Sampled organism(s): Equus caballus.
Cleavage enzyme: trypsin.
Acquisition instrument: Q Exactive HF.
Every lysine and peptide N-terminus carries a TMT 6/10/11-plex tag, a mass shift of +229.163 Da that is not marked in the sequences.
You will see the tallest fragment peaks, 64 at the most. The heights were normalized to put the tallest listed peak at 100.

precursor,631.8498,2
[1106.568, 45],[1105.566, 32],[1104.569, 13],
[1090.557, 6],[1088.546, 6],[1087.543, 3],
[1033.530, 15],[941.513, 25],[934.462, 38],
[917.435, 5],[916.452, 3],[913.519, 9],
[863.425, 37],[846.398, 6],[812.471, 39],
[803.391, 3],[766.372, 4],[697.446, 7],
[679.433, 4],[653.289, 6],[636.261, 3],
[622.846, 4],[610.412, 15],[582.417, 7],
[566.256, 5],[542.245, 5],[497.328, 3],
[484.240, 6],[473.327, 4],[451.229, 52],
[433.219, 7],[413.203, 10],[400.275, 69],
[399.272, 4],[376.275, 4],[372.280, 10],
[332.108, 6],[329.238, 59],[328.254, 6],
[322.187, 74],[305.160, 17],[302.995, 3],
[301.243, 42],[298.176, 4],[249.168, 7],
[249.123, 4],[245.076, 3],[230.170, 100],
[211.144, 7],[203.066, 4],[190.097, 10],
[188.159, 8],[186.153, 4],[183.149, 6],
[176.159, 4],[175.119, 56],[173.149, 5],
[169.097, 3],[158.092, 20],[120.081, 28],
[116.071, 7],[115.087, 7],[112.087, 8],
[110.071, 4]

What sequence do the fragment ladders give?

The neutral mass is 1261.685 Da for the 2+ precursor at m/z 631.8498.

The y ladder begins at 19.018 (water plus a proton) and is read from the C-terminus:
y1 175.119: +156.101 = R
y2 322.187: +147.068 = F
y3 451.229: +129.042 = E
y4 566.256: +115.027 = D
y5 653.289: +87.033 = S
y6 766.372: +113.083 = L/I
y7 863.425: +97.053 = P
y8 934.462: +71.037 = A
Step from the last y ion to MH+: 328.23 = V with the terminal +229.16

Start at 1.007 (a proton) and follow the b series from the N-terminus:
b1 329.238: +328.231 = V with the terminal +229.16
b2 400.275: +71.037 = A
b3 497.328: +97.053 = P
b4 610.412: +113.084 = L/I
b5 697.446: +87.034 = S
b6 812.471: +115.025 = D
b7 941.513: +129.042 = E
From the last b ion to the whole peptide (MH+, less water): 303.17 = a gap that fits F + R (order open)

Record: peptide VAPLSDEFR, matched; mass 1261.687 Da, calculated. Caveat: nothing in these steps tells L from I.

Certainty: high
Peaks accounted for: 175.119: y1; 322.187: y2; 451.229: y3; 566.256: y4; 653.289: y5; 766.372: y6; 863.425: y7; 934.462: y8; 329.238: b1; 400.275: b2; 497.328: b3; 610.412: b4; 697.446: b5; 812.471: b6; 941.513: b7; 158.092: y1-17; 305.160: y2-17; 433.219: y3-18; 636.261: y5-17; 846.398: y7-17; 916.452: y8-18; 917.435: y8-17; 679.433: b5-18; 301.243: a1; 372.280: a2; 582.417: a4; 913.519: a7; 622.846: prec-18^2+; 169.097: int. AP; 183.149: int. PL-28; 203.066: int. SD; 211.144: int. PL; 245.076: int. DE; 298.176: int. PLS; 332.108: int. SDE; 413.203: int. PLSD; 542.245: int. PLSDE; 112.087: imm. R-17; 120.081: imm. F; 230.170: intact tag